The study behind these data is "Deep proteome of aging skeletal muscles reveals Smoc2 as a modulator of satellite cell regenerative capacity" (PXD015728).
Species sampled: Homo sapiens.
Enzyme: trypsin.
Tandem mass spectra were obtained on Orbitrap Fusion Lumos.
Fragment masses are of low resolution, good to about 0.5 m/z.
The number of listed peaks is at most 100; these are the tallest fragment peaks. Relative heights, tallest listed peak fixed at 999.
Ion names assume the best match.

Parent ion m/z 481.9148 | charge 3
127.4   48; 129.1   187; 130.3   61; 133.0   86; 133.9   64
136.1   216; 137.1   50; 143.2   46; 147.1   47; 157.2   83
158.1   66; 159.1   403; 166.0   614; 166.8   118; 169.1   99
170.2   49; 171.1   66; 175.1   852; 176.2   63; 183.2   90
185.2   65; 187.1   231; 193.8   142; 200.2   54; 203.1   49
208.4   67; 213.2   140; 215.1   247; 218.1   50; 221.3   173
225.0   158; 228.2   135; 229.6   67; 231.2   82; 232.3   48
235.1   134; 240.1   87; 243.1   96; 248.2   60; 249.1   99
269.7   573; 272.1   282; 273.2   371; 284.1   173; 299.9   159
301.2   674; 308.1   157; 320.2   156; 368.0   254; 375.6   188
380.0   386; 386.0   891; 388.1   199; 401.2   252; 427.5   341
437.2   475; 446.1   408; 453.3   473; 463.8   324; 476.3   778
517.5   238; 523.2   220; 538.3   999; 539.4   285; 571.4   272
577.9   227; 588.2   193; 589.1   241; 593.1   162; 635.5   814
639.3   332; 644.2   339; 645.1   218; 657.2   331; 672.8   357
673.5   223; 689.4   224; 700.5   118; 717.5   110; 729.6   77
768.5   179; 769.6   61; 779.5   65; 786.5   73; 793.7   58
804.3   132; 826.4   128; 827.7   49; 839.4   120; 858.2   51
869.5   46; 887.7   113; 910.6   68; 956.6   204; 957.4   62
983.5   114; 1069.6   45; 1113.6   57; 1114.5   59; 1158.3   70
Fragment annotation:
y1 175.1
y2^2 166.0
y6^2 401.2
b3 386.0
b5 644.2
b9 1113.6
b10^2 635.5
b2-NH3 240.1
Peptide: QQEEEAERLRR (confidence 0.95)
Calculated monoisotopic mass: 1442.7226 Da | Error: -0.0 ppm | Matched intensity: 19% | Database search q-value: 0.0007 | Source protein: Unconventional myosin-VI (MYO6, Q9UM54) | Position in protein: 918-928 | Species: Homo sapiens | Measured neutral mass: 1442.723 Da